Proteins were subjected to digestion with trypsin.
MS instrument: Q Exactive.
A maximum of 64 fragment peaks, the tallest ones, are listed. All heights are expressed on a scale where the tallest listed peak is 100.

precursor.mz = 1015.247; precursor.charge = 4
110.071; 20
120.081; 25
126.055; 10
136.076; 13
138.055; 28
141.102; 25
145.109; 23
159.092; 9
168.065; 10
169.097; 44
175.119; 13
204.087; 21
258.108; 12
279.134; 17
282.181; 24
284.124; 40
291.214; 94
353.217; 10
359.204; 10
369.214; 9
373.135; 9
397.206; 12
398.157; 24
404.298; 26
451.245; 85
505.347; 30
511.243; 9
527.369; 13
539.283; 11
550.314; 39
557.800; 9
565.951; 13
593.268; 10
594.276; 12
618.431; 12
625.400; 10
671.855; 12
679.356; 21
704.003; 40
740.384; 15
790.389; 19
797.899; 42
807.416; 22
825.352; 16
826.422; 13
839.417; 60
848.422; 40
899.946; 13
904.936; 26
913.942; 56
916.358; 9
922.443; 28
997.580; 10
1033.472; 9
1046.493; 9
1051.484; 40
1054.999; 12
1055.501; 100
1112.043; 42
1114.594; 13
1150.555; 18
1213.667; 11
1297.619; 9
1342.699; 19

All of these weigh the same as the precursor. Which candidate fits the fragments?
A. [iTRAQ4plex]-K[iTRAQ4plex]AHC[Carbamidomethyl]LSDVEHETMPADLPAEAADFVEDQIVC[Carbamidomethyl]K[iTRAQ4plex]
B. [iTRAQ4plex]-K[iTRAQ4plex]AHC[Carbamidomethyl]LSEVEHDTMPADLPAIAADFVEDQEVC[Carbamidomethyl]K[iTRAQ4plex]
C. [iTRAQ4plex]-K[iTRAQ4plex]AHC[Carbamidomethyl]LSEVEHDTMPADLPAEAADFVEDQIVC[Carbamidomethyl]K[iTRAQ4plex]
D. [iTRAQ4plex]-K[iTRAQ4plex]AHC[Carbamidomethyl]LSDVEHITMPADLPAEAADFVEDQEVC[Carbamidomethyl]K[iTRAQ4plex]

B: [iTRAQ4plex]-K[iTRAQ4plex]AHC[Carbamidomethyl]LSEVEHDTMPADLPAIAADFVEDQEVC[Carbamidomethyl]K[iTRAQ4plex]. Matched ions (b and y): 12 for A, 23 for B, 18 for C and 10 for D.

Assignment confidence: 0.99
Ions assigned: 291.214 y(1)+ | 451.245 y(2)+ | 550.314 y(3)+ | 679.356 y(4)+ | 807.416 y(5)+ | 922.443 y(6)+ | 1051.484 y(7)+ | 1150.555 y(8)+ | 1297.619 y(9)+ | 625.400 b(3)+ | 1114.594 b(7)+ | 557.800 b(7)++ | 1213.667 b(8)+ | 1342.699 b(9)+ | 671.855 b(9)++ | 740.384 b(10)++ | 797.899 b(11)++ | 848.422 b(12)++ | 565.951 b(12)+++ | 913.942 b(13)++ | 1055.501 b(16)++ | 704.003 b(16)+++ | 1112.043 b(17)++ | 790.389 y(5)-NH3+ | 1033.472 y(7)-H2O+ | 839.417 b(12)-H2O++ | 904.936 b(13)-H2O++ | 1046.493 b(16)-H2O++ | 141.102 internal PA-CO | 169.097 internal PA | 258.108 internal QE | 282.181 internal LPA | 284.124 internal PAD | 353.217 internal PAIA | 373.135 internal EDQ | 397.206 internal PADL | 539.283 internal PAIAAD | 110.071 imm(H) | 120.081 imm(F) | 145.109 cleaved tag